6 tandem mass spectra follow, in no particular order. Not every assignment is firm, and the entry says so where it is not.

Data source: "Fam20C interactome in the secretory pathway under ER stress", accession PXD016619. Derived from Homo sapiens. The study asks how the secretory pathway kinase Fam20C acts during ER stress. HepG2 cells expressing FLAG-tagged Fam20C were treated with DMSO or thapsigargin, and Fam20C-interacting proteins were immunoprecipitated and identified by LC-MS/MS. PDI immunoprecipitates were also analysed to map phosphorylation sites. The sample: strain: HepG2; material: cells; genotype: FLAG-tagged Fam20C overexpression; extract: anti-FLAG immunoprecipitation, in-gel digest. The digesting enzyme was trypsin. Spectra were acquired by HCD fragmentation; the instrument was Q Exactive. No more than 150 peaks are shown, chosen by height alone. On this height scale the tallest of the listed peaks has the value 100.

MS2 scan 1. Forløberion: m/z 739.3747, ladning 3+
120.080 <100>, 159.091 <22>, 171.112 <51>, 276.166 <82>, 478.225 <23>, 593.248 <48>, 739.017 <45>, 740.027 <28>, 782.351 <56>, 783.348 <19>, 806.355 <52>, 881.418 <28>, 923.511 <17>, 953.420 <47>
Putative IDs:
1) VAVPPLTEEDVLFNVN(+0.98)SDTR (strong, 90%)
PTMs: deamidation on N16
Theoretical neutral mass: 2215.1008 Da
Protein: Extracellular serine/threonine protein kinase FAM20C (FAM20C, Q8IXL6)
Order taken from the database: V1-A2, V3-L12, N14-V15, S17-D18, T19-R20
Interpreted peaks:
120.080	imm(F)
171.112	b2+
276.166	y2+
478.225	y4+
593.248	y5+
806.355	y7+
953.420	y8+

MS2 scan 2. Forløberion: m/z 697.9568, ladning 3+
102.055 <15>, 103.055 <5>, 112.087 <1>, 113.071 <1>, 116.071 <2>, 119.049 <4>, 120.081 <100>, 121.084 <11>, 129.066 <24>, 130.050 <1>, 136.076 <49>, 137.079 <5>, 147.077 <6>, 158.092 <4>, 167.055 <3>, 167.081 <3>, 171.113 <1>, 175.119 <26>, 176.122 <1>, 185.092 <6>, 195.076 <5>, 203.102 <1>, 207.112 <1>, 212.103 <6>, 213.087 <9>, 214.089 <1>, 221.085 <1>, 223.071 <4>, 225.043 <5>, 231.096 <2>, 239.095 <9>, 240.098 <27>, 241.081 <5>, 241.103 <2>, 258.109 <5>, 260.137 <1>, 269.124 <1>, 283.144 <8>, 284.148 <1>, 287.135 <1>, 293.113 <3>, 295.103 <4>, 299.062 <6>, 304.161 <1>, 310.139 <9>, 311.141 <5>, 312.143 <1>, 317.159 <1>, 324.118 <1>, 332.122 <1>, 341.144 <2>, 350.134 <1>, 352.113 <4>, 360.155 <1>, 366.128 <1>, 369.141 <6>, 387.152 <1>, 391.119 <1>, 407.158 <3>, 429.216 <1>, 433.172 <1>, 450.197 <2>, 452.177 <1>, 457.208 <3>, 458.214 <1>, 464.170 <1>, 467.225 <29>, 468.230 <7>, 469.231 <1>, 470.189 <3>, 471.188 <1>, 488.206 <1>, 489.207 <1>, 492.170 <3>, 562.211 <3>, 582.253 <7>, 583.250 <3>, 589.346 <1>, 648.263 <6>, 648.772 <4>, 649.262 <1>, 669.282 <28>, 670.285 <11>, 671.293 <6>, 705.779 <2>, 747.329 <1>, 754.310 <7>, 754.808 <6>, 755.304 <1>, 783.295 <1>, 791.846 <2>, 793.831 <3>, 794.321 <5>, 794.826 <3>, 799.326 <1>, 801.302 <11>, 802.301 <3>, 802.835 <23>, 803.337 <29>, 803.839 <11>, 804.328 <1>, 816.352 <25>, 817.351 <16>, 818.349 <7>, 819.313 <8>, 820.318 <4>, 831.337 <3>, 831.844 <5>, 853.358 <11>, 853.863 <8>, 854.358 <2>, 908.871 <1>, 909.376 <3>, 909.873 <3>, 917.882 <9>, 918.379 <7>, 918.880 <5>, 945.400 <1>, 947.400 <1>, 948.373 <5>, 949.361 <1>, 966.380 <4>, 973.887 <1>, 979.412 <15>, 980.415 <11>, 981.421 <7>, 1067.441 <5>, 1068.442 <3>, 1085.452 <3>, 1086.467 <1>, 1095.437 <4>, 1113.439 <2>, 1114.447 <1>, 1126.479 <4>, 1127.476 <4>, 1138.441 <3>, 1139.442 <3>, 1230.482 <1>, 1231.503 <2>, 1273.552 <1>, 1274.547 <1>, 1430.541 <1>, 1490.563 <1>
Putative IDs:
1) EQETPPDFFYFSDYER + a sodium ion in place of a proton (+21.982 Da) (site open) (strong, 90%)
Protein: Extracellular serine/threonine protein kinase FAM20C (FAM20C, Q8IXL6)
Interpreted peaks:
102.055	a1+
112.087	imm(R-NH3)
120.081	imm(F)
121.084	imm(F) iso1
136.076	imm(Y)
137.079	imm(Y) iso1
158.092	y1-NH3+
175.119	y1+
176.122	y1+ iso1
203.102	internal ET-CO
213.087	internal ET-H2O
214.089	internal ET-H2O iso1
231.096	internal ET
240.098	b2-H2O+
241.081	b2-NH3+
241.103	b2-H2O+ iso1
258.109	b2+
283.144	internal FY-CO
284.148	internal FY-CO iso1
287.135	y2-NH3+
293.113	internal YE
304.161	y2+
311.141	internal FY
312.143	internal FY iso1
332.122	internal PPD(+21.98)
350.134	internal FSD
366.128	internal SDY
369.141	b3-H2O+
387.152	b3+
433.172	internal TPPD(+21.98)
450.197	y3-NH3+
467.225	y3+
468.230	y3+ iso1
469.231	y3+ iso2
470.189	b4-H2O+
582.253	y4+
669.282	y5+
670.285	y5+ iso1
671.293	y5+ iso2
705.779	y10++
754.310	y11++
754.808	y11++ iso1
755.304	y11++ iso2
793.831	y12-H2O++
794.321	y12-NH3++
794.826	y12-NH3++ iso1
799.326	y6-NH3+
801.302	b7-H2O+
802.301	b7-H2O+ iso1
802.835	y12++
803.337	y12++ iso1
803.839	y12++ iso2
816.352	y6+
817.351	y6+ iso1
818.349	y6+ iso2
819.313	b7+
820.318	b7+ iso1
853.358	y13++
853.863	y13++ iso1
854.358	y13++ iso2
908.871	y14-H2O++
917.882	y14++
918.379	y14++ iso1
918.880	y14++ iso2
948.373	b8-H2O+
949.361	b8-NH3+
966.380	b8+
979.412	y7+
980.415	y7+ iso1
981.421	y7+ iso2
1085.452	a9+
1095.437	b9-H2O+
1113.439	b9+
1114.447	b9+ iso1
1126.479	y8+
1127.476	y8+ iso1
1273.552	y9+
1274.547	y9+ iso1

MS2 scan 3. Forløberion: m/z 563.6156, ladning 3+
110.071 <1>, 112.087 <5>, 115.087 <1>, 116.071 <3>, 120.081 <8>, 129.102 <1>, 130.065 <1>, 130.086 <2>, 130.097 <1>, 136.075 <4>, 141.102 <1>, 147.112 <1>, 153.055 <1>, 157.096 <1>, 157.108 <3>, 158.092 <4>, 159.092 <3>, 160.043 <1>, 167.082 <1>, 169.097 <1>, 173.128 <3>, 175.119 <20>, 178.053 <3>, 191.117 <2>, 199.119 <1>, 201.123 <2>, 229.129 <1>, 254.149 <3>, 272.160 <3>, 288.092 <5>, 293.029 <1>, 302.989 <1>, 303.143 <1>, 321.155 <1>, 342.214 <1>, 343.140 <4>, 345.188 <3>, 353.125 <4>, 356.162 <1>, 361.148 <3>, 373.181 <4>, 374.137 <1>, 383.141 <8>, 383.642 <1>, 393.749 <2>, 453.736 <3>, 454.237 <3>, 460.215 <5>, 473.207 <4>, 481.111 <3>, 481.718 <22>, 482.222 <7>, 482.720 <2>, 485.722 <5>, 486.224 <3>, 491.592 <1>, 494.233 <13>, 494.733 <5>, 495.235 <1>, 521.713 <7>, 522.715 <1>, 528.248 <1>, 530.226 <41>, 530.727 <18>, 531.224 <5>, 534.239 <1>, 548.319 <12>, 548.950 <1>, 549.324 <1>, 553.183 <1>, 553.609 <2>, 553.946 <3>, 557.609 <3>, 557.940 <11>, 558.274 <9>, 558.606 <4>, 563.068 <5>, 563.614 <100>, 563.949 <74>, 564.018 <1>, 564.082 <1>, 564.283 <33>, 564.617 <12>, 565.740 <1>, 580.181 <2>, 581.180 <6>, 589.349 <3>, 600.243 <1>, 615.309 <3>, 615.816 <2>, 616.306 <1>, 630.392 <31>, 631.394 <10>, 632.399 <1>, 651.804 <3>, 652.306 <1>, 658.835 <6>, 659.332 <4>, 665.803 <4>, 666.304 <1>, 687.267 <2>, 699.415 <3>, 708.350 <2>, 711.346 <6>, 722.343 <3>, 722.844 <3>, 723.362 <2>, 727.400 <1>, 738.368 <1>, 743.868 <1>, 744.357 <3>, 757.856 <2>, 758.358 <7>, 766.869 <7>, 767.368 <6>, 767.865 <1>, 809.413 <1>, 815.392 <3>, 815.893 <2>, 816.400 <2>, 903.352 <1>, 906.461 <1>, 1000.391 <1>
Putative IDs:
1) RSESPPGPGGDASLLAR, carrying a sodium ion in place of a proton (+21.982 Da) at an undetermined site (strong, 90%)
Protein: Extracellular serine/threonine protein kinase FAM20C (FAM20C, Q8IXL6)
Interpreted peaks:
112.087	imm(R-NH3)
157.108	y1-H2O+
158.092	y1-NH3+
173.128	internal SL-CO
175.119	y1+
201.123	internal SL
229.129	y2-NH3+
254.149	internal ASL-H2O
272.160	internal ASL
342.214	y3-NH3+
345.188	a3+
356.162	b3-NH3+
373.181	b3+
460.215	b4+
521.713	b11-NH3++
530.226	b11++
530.727	b11++ iso1
531.224	b11++ iso2
557.609	precursor-H2O+++
557.940	precursor-NH3+++
558.274	precursor-NH3+++ iso1
558.606	precursor-NH3+++ iso2
563.614	precursor+++
563.949	precursor+++ iso1
564.283	precursor+++ iso2
564.617	precursor+++ iso3
565.740	b12++
615.309	y13++
615.816	y13++ iso1
630.392	y6+
631.394	y6+ iso1
632.399	y6+ iso2
658.835	y14++
659.332	y14++ iso1
665.803	b14++
666.304	b14++ iso1
711.346	b7+
722.343	b15++
722.844	b15++ iso1
723.362	y15++
757.856	b16++
758.358	y16-NH3++
766.869	y16++
767.368	y16++ iso1
767.865	y16++ iso2

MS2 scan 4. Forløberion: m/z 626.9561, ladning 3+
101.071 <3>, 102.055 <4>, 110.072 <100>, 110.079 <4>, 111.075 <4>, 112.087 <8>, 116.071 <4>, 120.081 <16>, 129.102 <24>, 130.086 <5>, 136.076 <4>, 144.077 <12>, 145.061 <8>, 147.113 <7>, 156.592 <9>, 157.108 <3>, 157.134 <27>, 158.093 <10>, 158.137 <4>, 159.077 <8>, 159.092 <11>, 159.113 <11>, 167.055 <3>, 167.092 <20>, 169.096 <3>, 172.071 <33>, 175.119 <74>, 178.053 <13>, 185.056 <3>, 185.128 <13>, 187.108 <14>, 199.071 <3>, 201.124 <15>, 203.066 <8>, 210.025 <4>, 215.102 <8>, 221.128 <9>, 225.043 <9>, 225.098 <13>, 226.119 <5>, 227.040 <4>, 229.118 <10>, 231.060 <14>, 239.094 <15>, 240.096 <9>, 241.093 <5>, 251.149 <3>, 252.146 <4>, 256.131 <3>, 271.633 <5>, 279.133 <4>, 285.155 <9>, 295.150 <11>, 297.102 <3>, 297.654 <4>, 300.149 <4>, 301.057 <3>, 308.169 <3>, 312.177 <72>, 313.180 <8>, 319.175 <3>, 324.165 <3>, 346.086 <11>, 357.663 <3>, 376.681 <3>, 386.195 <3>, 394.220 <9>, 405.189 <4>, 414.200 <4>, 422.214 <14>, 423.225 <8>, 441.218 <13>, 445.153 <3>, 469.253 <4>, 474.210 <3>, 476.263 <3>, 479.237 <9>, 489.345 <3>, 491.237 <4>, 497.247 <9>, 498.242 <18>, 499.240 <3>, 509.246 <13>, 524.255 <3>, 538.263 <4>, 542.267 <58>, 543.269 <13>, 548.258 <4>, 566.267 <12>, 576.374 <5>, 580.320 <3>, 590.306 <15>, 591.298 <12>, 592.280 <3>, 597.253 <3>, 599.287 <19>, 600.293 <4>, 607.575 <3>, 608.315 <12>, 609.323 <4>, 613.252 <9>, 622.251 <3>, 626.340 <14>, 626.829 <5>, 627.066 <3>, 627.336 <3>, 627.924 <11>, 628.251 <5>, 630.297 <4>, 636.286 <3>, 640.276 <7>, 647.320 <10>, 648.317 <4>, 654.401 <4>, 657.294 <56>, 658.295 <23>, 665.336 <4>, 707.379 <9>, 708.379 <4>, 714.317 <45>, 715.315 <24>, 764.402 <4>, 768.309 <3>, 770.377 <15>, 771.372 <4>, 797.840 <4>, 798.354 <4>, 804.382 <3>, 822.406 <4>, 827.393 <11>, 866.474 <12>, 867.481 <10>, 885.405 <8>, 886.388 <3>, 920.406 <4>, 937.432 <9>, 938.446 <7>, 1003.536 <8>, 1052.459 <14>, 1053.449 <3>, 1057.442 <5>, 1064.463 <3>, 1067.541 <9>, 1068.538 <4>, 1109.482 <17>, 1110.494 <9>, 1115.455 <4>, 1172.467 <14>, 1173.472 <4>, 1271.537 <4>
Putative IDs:
1) NGLHSVVDDDLD(+57.02)TEHR (very weak, 30%)
2) NGLHSVVDDD(+57.02)LDTEHR (very weak, 20%)
3) NGLHSVVDDDLDTE(+57.02)HR (very weak, 15%)
4) NGLHSVVDD(+57.02)DLDTEHR (very weak, 10%)
5) something else (very weak, 25%)
Interpreted peaks under the best match:
102.055	imm(E)
110.072	imm(H)
111.075	imm(H) iso1
112.087	imm(R-NH3)
144.077	a2+
156.592	y2++
157.108	y1-H2O+
158.093	y1-NH3+
159.113	internal SV-CO
169.096	internal SV-H2O
172.071	b2+
175.119	y1+
187.108	internal SV
201.124	internal DL-CO
203.066	internal DD-CO
215.102	internal VD
225.098	internal HS
229.118	internal DL
231.060	internal DD
251.149	internal LH
271.633	y4++
285.155	b3+
295.150	y2-NH3+
308.169	internal GLH
312.177	y2+
313.180	y2+ iso1
324.165	internal HSV
346.086	internal DDD
357.663	y5++
394.220	a4+
405.189	b4-NH3+
414.200	y6++
422.214	b4+
441.218	y3+
445.153	internal VDDD
491.237	b5-H2O+
509.246	b5+
524.255	y4-H2O+
542.267	y4+
543.269	y4+ iso1
580.320	a6+
590.306	b6-H2O+
591.298	b6-NH3+
608.315	b6+
609.323	b6+ iso1
636.286	y10++
707.379	b7+
708.379	b7+ iso1
714.317	y5+
715.315	y5+ iso1
797.840	y13++
804.382	b8-H2O+
822.406	b8+
827.393	y6+
920.406	b9-NH3+
937.432	b9+
1052.459	b10+
1057.442	y8+
1172.467	y9+
1173.472	y9+ iso1
1271.537	y10+

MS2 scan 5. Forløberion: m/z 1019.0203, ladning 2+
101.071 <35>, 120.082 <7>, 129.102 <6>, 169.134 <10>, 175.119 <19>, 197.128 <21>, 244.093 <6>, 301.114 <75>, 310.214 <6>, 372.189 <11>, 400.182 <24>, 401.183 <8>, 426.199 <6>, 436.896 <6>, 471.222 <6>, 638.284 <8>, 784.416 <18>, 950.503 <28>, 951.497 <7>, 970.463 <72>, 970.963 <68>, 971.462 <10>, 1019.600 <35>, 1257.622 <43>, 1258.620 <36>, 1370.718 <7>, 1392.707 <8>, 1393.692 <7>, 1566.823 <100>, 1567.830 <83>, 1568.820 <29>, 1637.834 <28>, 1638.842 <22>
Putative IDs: not identified

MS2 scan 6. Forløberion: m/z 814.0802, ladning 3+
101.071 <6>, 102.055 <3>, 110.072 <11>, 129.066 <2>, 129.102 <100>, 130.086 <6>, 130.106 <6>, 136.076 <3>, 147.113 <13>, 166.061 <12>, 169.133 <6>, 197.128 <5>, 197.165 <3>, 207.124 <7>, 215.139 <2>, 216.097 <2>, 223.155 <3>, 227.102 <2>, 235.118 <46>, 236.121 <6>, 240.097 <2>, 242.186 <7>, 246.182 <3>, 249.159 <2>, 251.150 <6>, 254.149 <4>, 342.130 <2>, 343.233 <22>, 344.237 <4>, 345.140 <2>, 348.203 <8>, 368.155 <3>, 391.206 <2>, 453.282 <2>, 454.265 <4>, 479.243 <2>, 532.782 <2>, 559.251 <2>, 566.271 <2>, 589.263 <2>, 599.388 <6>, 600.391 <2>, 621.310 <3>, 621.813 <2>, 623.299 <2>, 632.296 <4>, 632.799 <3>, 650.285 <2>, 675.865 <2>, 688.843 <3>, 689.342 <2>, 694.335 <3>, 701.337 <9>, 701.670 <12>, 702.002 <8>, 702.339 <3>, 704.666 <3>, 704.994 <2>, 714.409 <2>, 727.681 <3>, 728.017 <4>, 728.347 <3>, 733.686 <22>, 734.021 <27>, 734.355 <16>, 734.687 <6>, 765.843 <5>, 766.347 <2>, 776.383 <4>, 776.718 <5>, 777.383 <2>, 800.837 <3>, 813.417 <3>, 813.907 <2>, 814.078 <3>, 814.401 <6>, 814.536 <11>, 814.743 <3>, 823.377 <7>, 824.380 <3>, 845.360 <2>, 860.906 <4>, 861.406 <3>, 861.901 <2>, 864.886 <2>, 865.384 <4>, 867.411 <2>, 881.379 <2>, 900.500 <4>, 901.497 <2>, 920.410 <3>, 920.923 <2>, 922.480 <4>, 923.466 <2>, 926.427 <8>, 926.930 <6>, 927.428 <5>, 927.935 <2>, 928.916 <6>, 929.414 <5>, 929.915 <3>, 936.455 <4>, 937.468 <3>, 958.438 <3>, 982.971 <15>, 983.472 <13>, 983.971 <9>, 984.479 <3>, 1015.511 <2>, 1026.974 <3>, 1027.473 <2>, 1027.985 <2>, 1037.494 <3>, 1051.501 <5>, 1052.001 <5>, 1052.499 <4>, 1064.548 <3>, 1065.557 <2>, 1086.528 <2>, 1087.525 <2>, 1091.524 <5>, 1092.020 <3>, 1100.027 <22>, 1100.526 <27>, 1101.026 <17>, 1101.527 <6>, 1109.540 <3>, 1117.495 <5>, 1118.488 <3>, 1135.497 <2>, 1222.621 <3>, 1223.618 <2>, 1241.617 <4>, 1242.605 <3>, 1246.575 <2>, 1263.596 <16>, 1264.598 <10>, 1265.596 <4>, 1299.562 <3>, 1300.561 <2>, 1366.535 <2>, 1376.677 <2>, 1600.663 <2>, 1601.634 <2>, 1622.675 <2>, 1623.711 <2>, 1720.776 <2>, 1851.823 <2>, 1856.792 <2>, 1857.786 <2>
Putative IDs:
1) IKPHLMSQELPEDWDKQPVK + a sodium ion in place of a proton (+21.982 Da) (site open) (strong, 90%)
Protein: Protein disulfide-isomerase (P4HB, P07237)
Interpreted peaks:
101.071	imm(Q)
102.055	imm(E)
110.072	imm(H)
129.102	y1-H2O+
130.086	y1-NH3+
130.106	y1-H2O+ iso1
147.113	y1+
242.186	b2+
246.182	y2+
343.233	y3+
344.237	y3+ iso1
345.140	internal SQE
348.203	internal PHL
453.282	y4-H2O+
454.265	y4-NH3+
479.243	internal PHLM
532.782	b9++
566.271	internal PHLMS
599.388	y5+
600.391	y5+ iso1
623.299	y10-H2O++
632.296	y10++
632.799	y10++ iso1
688.843	y11++
689.342	y11++ iso1
694.335	internal PHLMSQ
701.337	y17+++
701.670	y17+++ iso1
702.002	y17+++ iso2
702.339	y17+++ iso3
714.409	y6+
733.686	y18+++
734.021	y18+++ iso1
734.355	y18+++ iso2
734.687	y18+++ iso3
776.383	y19+++
776.718	y19+++ iso1
814.078	precursor+++
860.906	y14++
861.406	y14++ iso1
861.901	y14++ iso2
900.500	y7+
901.497	y7+ iso1
926.427	y15++
926.930	y15++ iso1
927.428	y15++ iso2
927.935	y15++ iso3
982.971	y16++
983.472	y16++ iso1
983.971	y16++ iso2
984.479	y16++ iso3
1037.494	y8+
1051.501	y17++
1052.001	y17++ iso1
1052.499	y17++ iso2
1064.548	b9+
1065.557	b9+ iso1
1091.524	y18-NH3++
1092.020	y18-NH3++ iso1
1100.027	y18++
1100.526	y18++ iso1
1101.026	y18++ iso2
1101.527	y18++ iso3
1246.575	y10-NH3+
1263.596	y10+
1264.598	y10+ iso1
1265.596	y10+ iso2
1376.677	y11+
1851.823	y15+